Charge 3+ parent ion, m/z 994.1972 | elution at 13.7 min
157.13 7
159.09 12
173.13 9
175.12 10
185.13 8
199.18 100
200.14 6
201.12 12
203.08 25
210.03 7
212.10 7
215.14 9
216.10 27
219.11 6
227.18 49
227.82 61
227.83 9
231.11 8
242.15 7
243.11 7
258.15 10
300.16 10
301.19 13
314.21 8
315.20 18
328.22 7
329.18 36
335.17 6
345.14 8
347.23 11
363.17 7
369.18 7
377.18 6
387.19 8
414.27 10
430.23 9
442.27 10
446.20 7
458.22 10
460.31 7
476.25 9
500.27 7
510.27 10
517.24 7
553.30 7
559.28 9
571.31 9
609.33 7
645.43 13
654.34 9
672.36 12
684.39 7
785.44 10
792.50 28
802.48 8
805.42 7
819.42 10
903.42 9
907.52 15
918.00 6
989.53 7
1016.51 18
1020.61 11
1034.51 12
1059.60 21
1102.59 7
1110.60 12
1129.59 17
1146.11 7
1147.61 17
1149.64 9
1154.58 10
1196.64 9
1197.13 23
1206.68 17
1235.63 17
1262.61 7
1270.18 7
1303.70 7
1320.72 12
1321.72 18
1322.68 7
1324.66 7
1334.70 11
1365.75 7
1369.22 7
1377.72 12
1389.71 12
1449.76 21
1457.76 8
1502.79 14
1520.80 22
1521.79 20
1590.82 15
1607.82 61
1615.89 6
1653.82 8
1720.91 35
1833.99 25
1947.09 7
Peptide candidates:
* ILSGAFTAGDTILISAENGELDFGKLKLS: 0.99
PTMs: none
Elemental formula: C134H218N32O44
Calculated mass: 2979.5805 Da
Precursor error: -3.6 ppm
Explained intensity: 58%
Bonds covered: 21 of 28
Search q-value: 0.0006
Observed mass: 2979.570 Da
Annotation:
- a2, 199.18
- y2-H2O, 201.12
- TI internal, 215.14
- SGA internal, 216.10
- AF internal, 219.11
- b2, 227.18
- LSG internal, 258.15
- GEL internal, 300.16
- b3, 314.21
- TIL internal, 328.22
- LSGA internal, 329.18
- TAGD internal, 345.14
- y3, 347.23
- SGAF internal, 363.17
- GAFT internal, 377.18
- GDTI internal, 387.19
- a5, 414.27
- b5, 442.27
- y4, 460.31
- y6, 645.43
- y7, 792.50
- y8, 907.52
- b11-H2O, 1016.51
- y9, 1020.61
- b11, 1034.51
- y21^2, 1110.60
- b12-H2O, 1129.59
- y22^2, 1146.11
- b12, 1147.61
- y10, 1149.64
- y23^2, 1196.64
- y11, 1206.68
- y24^2, 1270.18
- y12-NH3, 1303.70
- y12, 1320.72
- y12 13C, 1321.72
- y27-NH3^2, 1369.22
- y27^2, 1377.72
- y13, 1449.76
- y14-H2O, 1502.79
- y14, 1520.80
- y15-NH3, 1590.82
- y15, 1607.82
- y16, 1720.91
- y17, 1833.99
- y18, 1947.09

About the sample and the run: For digestion, trypsin was used. What were the spectra measured on? Orbitrap Exploris 240.